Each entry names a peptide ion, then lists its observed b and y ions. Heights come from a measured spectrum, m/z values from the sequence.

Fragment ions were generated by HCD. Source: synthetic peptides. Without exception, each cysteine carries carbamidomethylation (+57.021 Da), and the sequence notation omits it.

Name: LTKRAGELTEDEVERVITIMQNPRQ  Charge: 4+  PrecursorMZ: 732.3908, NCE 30
147.076/70.8 (y1)
200.619/4.8 (y3²⁺)
215.139/21.5 (b2)
321.670/4.0 (y5²⁺)
378.722/8.1 (b7²⁺)
387.190/12.2 (y6²⁺)
400.230/40.2 (y3)
435.264/20.0 (b8²⁺)
485.788/24.1 (b9²⁺)
494.256/3.3 (y8²⁺)
514.273/58.6 (y4)
550.309/23.5 (b10²⁺)
576.636/15.8 (b15³⁺)
607.822/22.4 (b11²⁺)
609.658/21.5 (b16³⁺)
609.984/30.0 (y15³⁺)
642.332/81.3 (y5)
647.353/17.0 (b17³⁺)
672.344/16.1 (b12²⁺)
678.382/6.7 (y11²⁺)
681.036/24.9 (b18³⁺)
721.878/4.6 (b13²⁺)
724.376/7.3 (y18³⁺)
742.904/23.7 (y12²⁺)
756.436/23.8 (b7)
773.372/62.6 (y6)
792.438/32.0 (y13²⁺)
856.959/36.0 (y14²⁺)
864.450/15.1 (b15²⁺)
869.520/14.1 (b8)
886.456/18.6 (y7)
904.808/24.3 (y23³⁺)
913.984/20.1 (b16²⁺)
914.473/100.0 (y15²⁺)
927.496/5.1 (b24³⁺)
938.491/14.2 (y24³⁺)
970.526/33.2 (b17²⁺)
978.994/59.6 (y16²⁺)
987.504/21.6 (y8)
1021.050/44.7 (b18²⁺)
1029.518/33.8 (y17²⁺)
1077.592/41.6 (b19²⁺)
1143.112/13.9 (b20²⁺)

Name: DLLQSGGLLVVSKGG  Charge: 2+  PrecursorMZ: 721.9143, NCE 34
133.061/1.0 (y2)
229.118/100.0 (b2)
261.156/30.2 (y3)
342.202/28.0 (b3)
348.188/62.5 (y4)
447.256/50.1 (y5)
470.261/5.2 (b4)
546.325/24.6 (y6)
551.317/1.5 (y12²⁺)
557.293/4.7 (b5)
607.859/0.9 (y13²⁺)
659.409/11.4 (y7)
671.336/3.6 (b7)
772.493/1.8 (y8)
784.420/5.4 (b8)
829.514/4.8 (y9)
886.536/14.7 (y10)
897.504/3.3 (b9)
973.568/33.4 (y11)
996.572/1.7 (b10)
1101.626/11.9 (y12)
1214.710/3.1 (y13)

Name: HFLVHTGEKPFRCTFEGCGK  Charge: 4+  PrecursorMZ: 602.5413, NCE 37
147.113/82.5 (y1)
204.134/64.1 (y2)
285.135/85.3 (b2)
317.677/32.9 (b5²⁺)
364.165/27.2 (y3)
368.200/20.7 (b6²⁺)
398.219/41.7 (b3)
421.186/52.3 (y4)
421.187/52.3 (y10³⁺)
497.287/100.0 (b4)
539.250/14.8 (y13³⁺)
550.229/16.1 (y5)
558.257/14.3 (y14³⁺)
637.626/19.7 (y16³⁺)
679.803/64.8 (y11²⁺)
743.850/25.5 (y12²⁺)
792.415/17.1 (b7)
836.882/39.4 (y14²⁺)
887.406/34.0 (y15²⁺)
1358.598/26.6 (y11)

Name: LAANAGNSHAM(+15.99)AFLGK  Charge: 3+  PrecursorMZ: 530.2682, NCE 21
147.113/2.0 (y1)
185.128/31.6 (b2)
204.134/1.5 (y2)
256.166/7.0 (b3)
317.218/1.2 (y3)
370.208/2.7 (b4)
441.246/2.8 (b5)
445.731/0.7 (y8²⁺)
489.247/1.1 (y9²⁺)
546.269/2.1 (y10²⁺)
574.779/28.6 (y11²⁺)
610.298/17.5 (y12²⁺)
667.320/29.3 (y13²⁺)
702.838/100.0 (y14²⁺)
738.357/34.0 (y15²⁺)
890.455/0.9 (y8)

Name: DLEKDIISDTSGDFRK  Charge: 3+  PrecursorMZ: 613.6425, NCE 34
147.113/7.4 (y1)
225.645/10.8 (y3²⁺)
229.118/62.3 (b2)
283.158/4.3 (y4²⁺)
301.145/0.7 (b5²⁺)
303.214/6.1 (y2)
311.669/20.4 (y5²⁺)
355.185/44.7 (y6²⁺)
357.687/1.2 (b6²⁺)
358.161/13.5 (b3)
405.709/42.4 (y7²⁺)
414.229/2.5 (b7²⁺)
450.282/100.0 (y3)
457.745/5.1 (b8²⁺)
463.222/11.1 (y8²⁺)
486.256/16.5 (b4)
506.738/21.1 (y9²⁺)
515.259/1.5 (b9²⁺)
563.280/8.4 (y10²⁺)
565.309/12.0 (y4)
565.782/2.5 (b10²⁺)
601.283/48.8 (b5)
619.822/1.9 (y11²⁺)
622.331/54.0 (y5)
677.336/7.3 (y12²⁺)
709.363/64.5 (y6)
714.367/75.9 (b6)
741.383/10.2 (y13²⁺)
805.905/7.6 (y14²⁺)
810.410/33.6 (y7)
827.451/15.9 (b7)
846.907/0.6 (b15²⁺)
914.483/3.3 (b8)
925.437/17.7 (y8)
1012.469/41.5 (y9)
1029.510/10.6 (b9)
1125.553/6.1 (y10)
1130.558/0.8 (b10)
1238.638/1.3 (y11)
1353.664/1.9 (y12)

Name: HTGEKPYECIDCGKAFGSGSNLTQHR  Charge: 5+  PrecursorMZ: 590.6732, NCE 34
156.593/3.2 (y2²⁺)
175.119/25.7 (y1)
220.622/1.0 (y3²⁺)
239.114/9.5 (b2)
271.146/10.9 (y4²⁺)
312.178/25.2 (y2)
325.666/2.1 (b6²⁺)
327.688/8.2 (y5²⁺)
384.709/4.7 (y6²⁺)
425.178/1.4 (b4)
428.225/5.7 (y7²⁺)
440.236/47.9 (y3)
444.196/1.7 (b11³⁺)
456.736/3.5 (y8²⁺)
500.252/4.4 (y9²⁺)
528.763/10.1 (y10²⁺)
540.595/2.5 (y15³⁺)
541.284/100.0 (y4)
551.735/1.0 (b9²⁺)
553.273/5.7 (b5)
602.297/8.1 (y11²⁺)
637.815/4.6 (y12²⁺)
654.368/21.4 (y5)
665.790/3.0 (b11²⁺)
712.990/1.7 (y19³⁺)
730.374/2.7 (y14²⁺)
768.411/9.6 (y6)
855.443/1.9 (y7)
912.465/3.4 (y8)
1056.518/4.9 (y10)

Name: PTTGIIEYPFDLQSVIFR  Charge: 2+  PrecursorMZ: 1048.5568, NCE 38
175.119/27.1 (y1)
199.108/27.1 (b2)
300.155/13.5 (b3)
322.187/10.7 (y2)
357.177/90.6 (b4)
435.271/11.1 (y3)
470.261/50.0 (b5)
534.340/5.9 (y4)
583.345/10.3 (b6)
611.335/2.4 (y10²⁺)
621.372/11.0 (y5)
712.388/6.3 (b7)
749.430/8.9 (y6)
862.515/82.5 (y7)
875.451/1.9 (b8)
977.541/9.3 (y8)
1124.610/7.4 (y9)
1221.663/100.0 (y10)
1384.726/37.7 (y11)
1513.769/34.1 (y12)
1626.853/26.2 (y13)
1739.937/2.4 (y14)
1796.958/4.4 (y15)
1898.006/1.3 (y16)

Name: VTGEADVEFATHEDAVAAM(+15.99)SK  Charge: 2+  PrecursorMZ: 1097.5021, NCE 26
234.145/37.6 (y2)
381.180/51.7 (y3)
452.217/59.4 (y4)
523.254/100.0 (y5)
573.251/53.9 (b6)
622.323/28.2 (y6)
672.320/42.2 (b7)
801.362/37.0 (b8)
811.380/37.8 (y15²⁺)
904.412/39.6 (y17²⁺)
937.430/53.7 (y9)
948.431/34.5 (b9)
997.444/81.6 (y19²⁺)
1074.488/59.2 (y10)
1175.536/88.5 (y11)
1246.573/51.6 (y12)
1393.642/65.4 (y13)
1522.684/45.6 (y14)

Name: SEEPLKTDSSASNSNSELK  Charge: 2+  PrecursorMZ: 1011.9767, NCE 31
147.113/6.7 (y1)
217.082/68.2 (b2)
260.197/39.9 (y2)
346.124/27.7 (b3)
443.177/18.3 (b4)
476.271/18.6 (y4)
556.261/14.8 (b5)
590.314/11.2 (y5)
677.346/11.4 (y6)
734.350/47.6 (y14²⁺)
785.404/15.4 (b7)
791.389/19.2 (y7)
839.418/100.0 (y16²⁺)
878.421/27.6 (y8)
900.431/17.2 (b8)
903.939/20.0 (y17²⁺)
949.458/26.1 (y9)
1036.491/16.8 (y10)
1123.523/38.3 (y11)
1238.550/22.9 (y12)
1339.597/81.9 (y13)
1467.692/35.6 (y14)

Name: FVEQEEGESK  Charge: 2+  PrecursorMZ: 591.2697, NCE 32
147.113/10.4 (y1)
234.145/17.0 (y2)
247.144/40.0 (b2)
363.187/2.3 (y3)
376.187/5.8 (b3)
420.209/23.2 (y4)
549.251/17.6 (y5)
678.294/26.6 (y6)
806.353/21.0 (y7)
935.395/100.0 (y8)
1034.464/14.5 (y9)

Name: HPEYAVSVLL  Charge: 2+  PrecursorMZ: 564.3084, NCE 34
132.102/46.0 (y1)
235.119/43.9 (b2)
245.186/88.3 (y2)
349.169/3.3 (b6²⁺)
364.162/7.3 (b3)
392.685/11.8 (b7²⁺)
442.219/4.8 (b8²⁺)
527.225/16.6 (b4)
598.262/65.4 (b5)
697.330/45.9 (b6)
784.362/100.0 (b7)
883.431/80.8 (b8)
996.515/17.3 (b9)